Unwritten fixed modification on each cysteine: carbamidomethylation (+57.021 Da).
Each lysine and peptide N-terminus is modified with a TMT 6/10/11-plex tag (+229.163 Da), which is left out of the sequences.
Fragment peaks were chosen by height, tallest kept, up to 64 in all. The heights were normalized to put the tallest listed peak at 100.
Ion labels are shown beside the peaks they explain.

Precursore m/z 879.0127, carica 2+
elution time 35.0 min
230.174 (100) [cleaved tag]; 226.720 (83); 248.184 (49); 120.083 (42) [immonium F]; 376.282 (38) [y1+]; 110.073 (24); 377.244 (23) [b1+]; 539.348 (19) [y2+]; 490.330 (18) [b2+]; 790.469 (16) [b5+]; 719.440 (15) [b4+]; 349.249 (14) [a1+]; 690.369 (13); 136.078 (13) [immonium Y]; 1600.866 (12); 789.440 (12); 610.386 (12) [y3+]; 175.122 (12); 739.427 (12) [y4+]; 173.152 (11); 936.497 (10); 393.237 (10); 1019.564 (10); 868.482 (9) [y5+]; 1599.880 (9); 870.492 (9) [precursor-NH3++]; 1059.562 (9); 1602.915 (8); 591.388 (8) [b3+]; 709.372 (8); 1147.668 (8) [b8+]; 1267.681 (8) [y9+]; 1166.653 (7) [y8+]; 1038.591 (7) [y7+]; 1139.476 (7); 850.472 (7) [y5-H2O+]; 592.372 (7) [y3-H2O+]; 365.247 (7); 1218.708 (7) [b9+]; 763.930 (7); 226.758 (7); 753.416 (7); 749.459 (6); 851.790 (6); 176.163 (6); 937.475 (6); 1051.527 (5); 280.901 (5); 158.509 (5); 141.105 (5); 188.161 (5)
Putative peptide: FLTQAVEEAYK
Match confidence: high
Modified residues: only the fixed ones | Matched intensity: 52% | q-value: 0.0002 | Protein: Guanosine deaminase (GSDA, Q94BU8)

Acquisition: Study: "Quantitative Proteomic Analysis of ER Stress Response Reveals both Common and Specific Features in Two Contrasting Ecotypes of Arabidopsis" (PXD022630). Material from Arabidopsis thaliana was analysed. The sample: material: whole seedlings. The sample was digested using trypsin. MS instrument: Q Exactive | fragmentation: HCD.